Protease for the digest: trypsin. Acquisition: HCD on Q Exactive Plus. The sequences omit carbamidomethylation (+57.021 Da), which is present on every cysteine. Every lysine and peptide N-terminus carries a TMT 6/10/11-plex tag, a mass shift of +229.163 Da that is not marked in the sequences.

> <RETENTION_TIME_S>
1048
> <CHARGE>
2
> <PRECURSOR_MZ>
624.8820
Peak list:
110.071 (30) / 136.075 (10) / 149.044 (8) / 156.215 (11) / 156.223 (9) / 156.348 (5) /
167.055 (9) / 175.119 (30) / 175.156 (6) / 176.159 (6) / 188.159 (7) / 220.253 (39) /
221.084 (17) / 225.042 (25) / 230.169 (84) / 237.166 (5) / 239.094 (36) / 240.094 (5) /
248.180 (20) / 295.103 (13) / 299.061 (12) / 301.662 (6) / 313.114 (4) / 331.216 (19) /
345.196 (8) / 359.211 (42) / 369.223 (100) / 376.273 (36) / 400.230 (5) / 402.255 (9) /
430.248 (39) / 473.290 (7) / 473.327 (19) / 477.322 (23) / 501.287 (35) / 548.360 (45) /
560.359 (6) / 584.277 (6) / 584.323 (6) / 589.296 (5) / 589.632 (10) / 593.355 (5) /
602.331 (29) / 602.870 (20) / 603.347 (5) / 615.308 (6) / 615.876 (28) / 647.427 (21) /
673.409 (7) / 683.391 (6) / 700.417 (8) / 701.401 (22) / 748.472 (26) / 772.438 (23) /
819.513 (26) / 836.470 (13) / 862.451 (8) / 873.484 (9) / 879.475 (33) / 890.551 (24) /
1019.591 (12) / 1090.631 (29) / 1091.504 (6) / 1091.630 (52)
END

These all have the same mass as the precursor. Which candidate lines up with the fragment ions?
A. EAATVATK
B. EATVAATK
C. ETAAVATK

Option A: EAATVATK. b and y ion matches: 14 for A, 10 for B and 10 for C.

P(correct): 99%
Interpreted peaks:
230.169 → whole tag
548.360 → y(3)+
359.211 → b(1)+
430.248 → b(2)+
376.273 → y(1)+
501.287 → b(3)+
602.331 → b(4)+
615.876 → p-H2O++
819.513 → y(6)+
748.472 → y(5)+
890.551 → y(7)+
477.322 → y(2)+
772.438 → b(6)+
701.401 → b(5)+
647.427 → y(4)+
331.216 → a(1)+
873.484 → b(7)+
402.255 → a(2)+
473.290 → a(3)+
673.409 → a(5)+
683.391 → b(5)-H2O+
584.323 → b(4)-H2O+